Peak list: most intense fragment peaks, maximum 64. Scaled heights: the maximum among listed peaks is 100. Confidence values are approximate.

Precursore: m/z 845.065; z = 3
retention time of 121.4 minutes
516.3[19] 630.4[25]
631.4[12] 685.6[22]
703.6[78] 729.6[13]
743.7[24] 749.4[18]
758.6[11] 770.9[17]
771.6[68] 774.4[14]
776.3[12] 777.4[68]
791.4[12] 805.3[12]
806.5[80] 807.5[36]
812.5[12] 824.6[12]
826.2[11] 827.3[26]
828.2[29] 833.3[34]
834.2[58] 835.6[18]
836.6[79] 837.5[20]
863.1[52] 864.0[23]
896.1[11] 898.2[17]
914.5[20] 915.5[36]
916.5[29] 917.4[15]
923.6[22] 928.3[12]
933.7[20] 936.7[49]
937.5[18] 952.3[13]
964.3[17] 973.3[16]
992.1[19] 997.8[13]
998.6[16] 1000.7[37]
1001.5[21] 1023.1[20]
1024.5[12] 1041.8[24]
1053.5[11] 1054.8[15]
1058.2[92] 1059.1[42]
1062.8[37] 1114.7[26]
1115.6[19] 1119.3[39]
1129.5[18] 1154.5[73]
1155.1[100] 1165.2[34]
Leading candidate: GFTLDQFINQC[Propionamide]YGNTEDVGKGR - 60%
Observed mass: 2532.173 Da
Annotation: 516.3 (y5); 685.6 (y12++); 749.4 (y13++); 777.4 (y20+++); 791.4 (b7-H2O); 806.5 (y14++); 863.1 (y15++); 936.7 (y16++); 1000.7 (y17++); 1058.2 (y18++); 1114.7 (y19++); 1165.2 (y20++)

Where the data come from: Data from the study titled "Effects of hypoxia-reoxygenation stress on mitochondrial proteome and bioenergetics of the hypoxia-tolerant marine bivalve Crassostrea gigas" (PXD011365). In terms of species, the sample is from Magallana gigas. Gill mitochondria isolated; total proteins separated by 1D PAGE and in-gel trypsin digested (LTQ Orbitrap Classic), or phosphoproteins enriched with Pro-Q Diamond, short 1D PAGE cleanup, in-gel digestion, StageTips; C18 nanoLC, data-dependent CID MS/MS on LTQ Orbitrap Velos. Recorded for this sample: material: gill mitochondria; extract: phosphoprotein-enriched mitochondrial proteins. Enzymatic digestion was performed using trypsin. The fragments were produced by CID. Expect fragment mass errors of up to 0.5 m/z.